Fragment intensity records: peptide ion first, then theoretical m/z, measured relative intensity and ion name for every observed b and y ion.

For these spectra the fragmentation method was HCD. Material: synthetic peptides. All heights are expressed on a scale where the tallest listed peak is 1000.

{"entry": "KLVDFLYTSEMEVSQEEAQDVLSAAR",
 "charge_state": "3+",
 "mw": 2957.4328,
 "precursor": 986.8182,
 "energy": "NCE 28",
 "peak_list": {"404.225": [1000, "y4"], "930.500": [710, "y9"], "517.309": [690, "y5"], "1059.543": [670, "y10"], "859.463": [620, "y8"], "731.405": [590, "y7"], "1188.585": [530, "y11"], "1403.676": [430, "y13"], "616.378": [420, "y6"], "317.193": [340, "y3"], "879.497": [330, "b7"], "716.434": [320, "b6"], "246.156": [310, "y2"], "1196.620": [300, "b10"], "1456.703": [300, "b12"], "175.119": [230, "y1"], "1555.771": [210, "b13"], "1316.644": [180, "y12"], "980.545": [170, "b8"], "1327.660": [150, "b11"], "603.350": [120, "b5"], "341.255": [110, "b3"], "728.855": [110, "b12^2"], "456.282": [100, "b4"], "1067.577": [80, "b9"], "1502.745": [80, "y14"], "950.456": [70, "b16^2"], "598.814": [60, "b10^2"], "664.334": [50, "b11^2"], "821.905": [50, "b14^2"], "1642.803": [50, "b14"], "778.389": [40, "b13^2"], "242.186": [30, "b2"], "658.826": [30, "y12^2"], "1631.787": [30, "y15"], "490.776": [20, "b8^2"], "1014.977": [20, "b17^2"], "1172.038": [20, "b20^2"], "751.876": [10, "y14^2"], "1770.862": [10, "b15"]}}

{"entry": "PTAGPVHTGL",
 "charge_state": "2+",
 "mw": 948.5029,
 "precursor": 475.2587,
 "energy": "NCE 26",
 "peak_list": {"751.410": [1000, "y8"], "852.457": [750, "y9"], "199.108": [530, "b2"], "680.373": [360, "y7"], "427.230": [260, "y4"], "381.201": [210, "b8^2"], "290.171": [160, "y3"], "330.677": [160, "b7^2"], "623.351": [160, "y6"], "660.346": [140, "b7"], "523.287": [110, "b6"], "409.711": [100, "b9^2"], "270.145": [90, "b3"], "327.166": [90, "b4"], "132.102": [40, "y1"], "189.123": [40, "y2"], "818.416": [40, "b9"]}}

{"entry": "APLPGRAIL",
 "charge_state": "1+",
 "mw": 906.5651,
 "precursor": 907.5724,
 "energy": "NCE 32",
 "peak_list": {"626.398": [1000, "y6"], "592.357": [865, "b6"], "776.478": [461, "b8"], "663.394": [327, "b7"], "739.482": [173, "y7"], "169.097": [154, "b2"], "836.535": [154, "y8"], "379.234": [77, "b4"]}}

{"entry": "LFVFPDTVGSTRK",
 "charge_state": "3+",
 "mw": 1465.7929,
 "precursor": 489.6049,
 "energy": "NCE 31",
 "peak_list": {"480.759": [1000, "y9^2"], "960.511": [460, "y9"], "548.315": [440, "y5"], "554.293": [400, "y10^2"], "261.160": [270, "b2"], "748.431": [200, "y7"], "647.383": [150, "y6"], "863.458": [150, "y8"], "360.228": [50, "b3"], "374.719": [50, "y7^2"], "491.294": [50, "y4"], "603.828": [50, "y11^2"], "432.233": [40, "y8^2"], "1107.579": [40, "y10"], "147.113": [20, "y1"], "274.661": [20, "y5^2"], "507.297": [20, "b4"], "677.362": [20, "y12^2"], "404.262": [10, "y3"], "820.424": [10, "b7"]}}

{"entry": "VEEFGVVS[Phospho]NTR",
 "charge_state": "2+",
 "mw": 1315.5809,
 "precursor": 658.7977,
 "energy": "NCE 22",
 "peak_list": {"812.366": [1000, "y7"], "229.118": [930, "b2"], "358.161": [700, "b3"], "959.435": [660, "y8"], "656.276": [550, "y5"], "1088.477": [490, "y9"], "557.208": [430, "y4"], "544.742": [420, "y9^2"], "661.319": [350, "b6"], "505.229": [220, "b4"], "755.345": [180, "y6"], "562.251": [170, "b5"], "760.388": [140, "b7"], "480.221": [110, "y8^2"], "390.210": [60, "y3"], "175.119": [50, "y1"], "276.167": [40, "y2"]}}

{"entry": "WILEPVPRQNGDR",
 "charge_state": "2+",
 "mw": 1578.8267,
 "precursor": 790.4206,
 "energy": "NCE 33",
 "peak_list": {"519.776": [1000, "y9^2"], "175.119": [750, "y1"], "1405.722": [450, "b12"], "300.171": [430, "b2"], "640.839": [160, "y11^2"], "413.255": [110, "b3"], "542.297": [110, "b4"], "1038.544": [110, "y9"], "697.381": [100, "y12^2"], "421.715": [60, "y7^2"], "584.297": [60, "y10^2"], "589.269": [40, "y5"], "842.423": [40, "y7"], "1167.587": [40, "y10"], "1280.671": [40, "y11"], "347.167": [30, "y3"], "738.419": [30, "b6"]}}

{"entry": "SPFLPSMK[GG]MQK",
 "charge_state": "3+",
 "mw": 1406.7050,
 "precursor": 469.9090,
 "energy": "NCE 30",
 "peak_list": {"482.241": [1000, "y7^2"], "332.160": [810, "b3"], "445.245": [680, "b4"], "648.350": [680, "y4"], "185.092": [530, "b2"], "406.212": [530, "y3"], "147.113": [390, "y1"], "963.475": [390, "y7"], "866.422": [220, "y6"], "275.171": [210, "y2"], "779.390": [210, "y5"], "629.329": [190, "b6"], "542.297": [180, "b5"], "538.783": [100, "y8^2"], "631.307": [80, "b10^2"], "324.679": [60, "y4^2"], "612.317": [60, "y9^2"], "760.370": [50, "b7"], "390.199": [40, "y5^2"], "501.758": [40, "b8^2"], "660.844": [40, "y10^2"], "1002.508": [30, "b8"], "1076.559": [30, "y8"]}}

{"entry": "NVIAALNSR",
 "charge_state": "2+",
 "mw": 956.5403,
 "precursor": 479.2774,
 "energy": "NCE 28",
 "peak_list": {"744.436": [1000, "y7"], "631.352": [720, "y6"], "214.119": [440, "b2"], "560.315": [260, "y5"], "327.203": [140, "b3"], "489.278": [90, "y4"], "372.722": [40, "y7^2"], "376.194": [40, "y3"], "398.240": [30, "b4"], "469.277": [10, "b5"]}}

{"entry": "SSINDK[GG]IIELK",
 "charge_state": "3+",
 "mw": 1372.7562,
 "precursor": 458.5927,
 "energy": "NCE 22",
 "peak_list": {"502.324": [1000, "y4"], "600.353": [920, "y9^2"], "543.811": [450, "y8^2"], "643.869": [360, "y10^2"], "615.408": [350, "y5"], "389.239": [330, "y3"], "260.197": [320, "y2"], "175.071": [310, "b2"], "759.363": [240, "b6"], "380.185": [220, "b6^2"], "147.113": [200, "y1"], "872.447": [170, "b7"], "308.207": [160, "y5^2"], "486.790": [130, "y7^2"], "251.665": [110, "y4^2"], "429.276": [110, "y6^2"]}}

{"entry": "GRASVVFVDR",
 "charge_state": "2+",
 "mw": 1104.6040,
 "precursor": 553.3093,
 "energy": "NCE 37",
 "peak_list": {"175.119": [1000, "y1"], "570.336": [333, "b6"], "635.351": [303, "y5"], "892.489": [303, "y8"], "931.500": [303, "b9"], "536.283": [273, "y4"], "717.404": [273, "b7"], "821.452": [212, "y7"], "214.130": [151, "b2"], "471.267": [121, "b5"], "734.420": [121, "y6"], "290.146": [61, "y2"], "389.214": [61, "y3"], "816.473": [61, "b8"], "524.799": [30, "y9^2"]}}

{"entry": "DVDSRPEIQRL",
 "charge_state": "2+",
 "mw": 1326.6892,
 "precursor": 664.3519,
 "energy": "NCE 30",
 "peak_list": {"499.791": [1000, "y8^2"], "606.838": [310, "y10^2"], "755.441": [160, "y6"], "598.805": [80, "b10^2"], "573.263": [60, "b5"], "799.358": [60, "b7"], "557.304": [50, "y9^2"], "529.346": [40, "y4"], "912.442": [30, "b8"], "1040.501": [30, "b9"], "215.103": [20, "b2"], "416.262": [20, "y3"], "456.275": [10, "y7^2"]}}

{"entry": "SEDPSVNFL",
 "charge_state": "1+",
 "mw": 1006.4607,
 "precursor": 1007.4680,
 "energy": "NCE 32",
 "peak_list": {"332.109": [1000, "b3"], "615.262": [808, "b6"], "676.366": [606, "y6"], "729.305": [354, "b7"], "516.194": [323, "b5"], "876.373": [323, "b8"], "279.170": [232, "y2"], "429.162": [162, "b4"], "217.082": [151, "b2"], "393.213": [131, "y3"], "492.282": [51, "y4"], "791.393": [30, "y7"]}}

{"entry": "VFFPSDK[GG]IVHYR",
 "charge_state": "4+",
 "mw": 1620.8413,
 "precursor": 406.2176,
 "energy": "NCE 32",
 "peak_list": {"475.241": [1000, "y3"], "574.310": [910, "y4"], "614.825": [810, "y9^2"], "566.299": [550, "y8^2"], "410.219": [520, "y9^3"], "687.394": [480, "y5"], "338.182": [470, "y2"], "247.144": [300, "b2"], "175.119": [250, "y1"], "465.269": [220, "y6^2"], "522.783": [190, "y7^2"], "238.124": [150, "y3^2"], "1131.591": [140, "y8"], "1044.558": [100, "y7"], "929.532": [90, "y6"], "394.213": [60, "b3"], "287.658": [50, "y4^2"], "344.200": [30, "y5^2"], "491.265": [10, "b4"]}}

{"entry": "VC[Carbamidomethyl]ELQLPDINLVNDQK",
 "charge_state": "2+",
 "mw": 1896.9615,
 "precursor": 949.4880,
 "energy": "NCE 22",
 "peak_list": {"1155.600": [1000, "y10"], "743.376": [490, "b6"], "1268.684": [280, "y11"], "630.292": [150, "b5"], "389.149": [120, "b3"], "502.233": [110, "b4"], "504.241": [80, "y4"], "1396.743": [80, "y12"], "260.106": [60, "b2"], "716.394": [50, "y6"], "830.437": [50, "y7"], "943.521": [40, "y8"], "603.310": [30, "y5"], "899.954": [30, "y15^2"], "1509.827": [30, "y13"], "147.113": [20, "y1"], "1295.666": [20, "b11"]}}